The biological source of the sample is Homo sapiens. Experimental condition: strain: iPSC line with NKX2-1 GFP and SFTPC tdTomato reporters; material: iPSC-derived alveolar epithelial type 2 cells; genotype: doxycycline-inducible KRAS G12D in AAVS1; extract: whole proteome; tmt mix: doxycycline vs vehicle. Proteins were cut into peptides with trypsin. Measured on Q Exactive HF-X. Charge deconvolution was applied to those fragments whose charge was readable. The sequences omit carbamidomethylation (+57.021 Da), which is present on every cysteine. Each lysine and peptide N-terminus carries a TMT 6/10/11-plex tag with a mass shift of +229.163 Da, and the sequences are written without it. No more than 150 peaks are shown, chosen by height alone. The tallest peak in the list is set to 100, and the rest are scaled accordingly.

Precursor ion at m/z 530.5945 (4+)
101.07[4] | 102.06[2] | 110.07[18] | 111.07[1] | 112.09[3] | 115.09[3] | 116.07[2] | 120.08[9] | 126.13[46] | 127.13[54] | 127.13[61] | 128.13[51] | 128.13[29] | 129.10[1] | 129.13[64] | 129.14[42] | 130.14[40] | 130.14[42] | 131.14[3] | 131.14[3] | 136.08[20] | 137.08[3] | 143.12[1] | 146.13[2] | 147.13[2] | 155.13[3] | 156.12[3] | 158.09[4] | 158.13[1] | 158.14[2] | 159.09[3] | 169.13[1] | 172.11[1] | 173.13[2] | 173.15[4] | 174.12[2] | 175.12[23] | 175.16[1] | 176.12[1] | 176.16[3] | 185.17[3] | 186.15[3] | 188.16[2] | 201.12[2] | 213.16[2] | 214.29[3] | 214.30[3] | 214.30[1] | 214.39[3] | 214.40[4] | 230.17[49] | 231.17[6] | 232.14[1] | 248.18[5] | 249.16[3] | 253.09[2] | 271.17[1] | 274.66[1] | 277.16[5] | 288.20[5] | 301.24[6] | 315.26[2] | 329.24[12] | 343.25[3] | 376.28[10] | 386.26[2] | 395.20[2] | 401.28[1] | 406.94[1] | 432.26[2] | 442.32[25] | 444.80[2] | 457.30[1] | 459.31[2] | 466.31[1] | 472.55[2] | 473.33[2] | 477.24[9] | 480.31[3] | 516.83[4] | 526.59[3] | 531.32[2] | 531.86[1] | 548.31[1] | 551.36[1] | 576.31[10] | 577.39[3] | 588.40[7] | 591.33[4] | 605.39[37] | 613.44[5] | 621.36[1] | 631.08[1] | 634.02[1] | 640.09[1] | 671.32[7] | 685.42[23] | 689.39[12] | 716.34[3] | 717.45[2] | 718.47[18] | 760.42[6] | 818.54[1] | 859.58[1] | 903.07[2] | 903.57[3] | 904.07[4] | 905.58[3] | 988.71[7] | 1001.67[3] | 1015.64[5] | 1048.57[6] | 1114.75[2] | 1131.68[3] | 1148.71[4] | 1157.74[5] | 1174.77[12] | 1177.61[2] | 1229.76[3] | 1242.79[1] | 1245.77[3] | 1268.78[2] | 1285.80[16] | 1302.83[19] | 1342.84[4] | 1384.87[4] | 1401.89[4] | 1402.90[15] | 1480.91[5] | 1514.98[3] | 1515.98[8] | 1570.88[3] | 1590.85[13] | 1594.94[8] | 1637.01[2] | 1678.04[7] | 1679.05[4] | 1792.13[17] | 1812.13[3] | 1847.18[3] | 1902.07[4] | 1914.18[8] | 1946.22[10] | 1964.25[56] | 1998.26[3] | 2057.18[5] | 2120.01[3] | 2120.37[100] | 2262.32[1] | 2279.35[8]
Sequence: VLYLVQGEKKVR
ID confidence: very high
Molecular formula: C90[13C]12H174N21[15N]3O23; Monoisotopic mass: 2118.3497 Da; Precursor error: -0.4 ppm; Taxon: Homo sapiens; Measured neutral mass: 2118.349 Da
Peak identities: 129.13 tag reporter, 127.13 tag reporter, 127.13 tag reporter, 128.13 tag reporter, 230.17 intact tag, 126.13 tag reporter, 129.14 tag reporter, 130.14 tag reporter, 130.14 tag reporter, 605.39 b3, 128.13 tag reporter, 442.32 b2, 175.12 y1, 136.08 imm Y, 1302.83 y7, 718.47 b4, 1285.80 y7-17, 329.24 b1, 1174.77 y6, 1678.04 y10, 988.71 y4, 301.24 a1, 231.17 intact tag isotope, 613.44 y3-18, 1157.74 y6-17, 1401.89 y8, 158.09 y1-17, 1679.05 y10 isotope, 1384.87 y8-17, 101.07 imm Q, 131.14 tag reporter, 577.39 a3, 112.09 imm R-17, 131.14 tag reporter, 137.08 imm Y isotope, 1514.98 y9, 102.06 imm E, 176.12 y1 isotope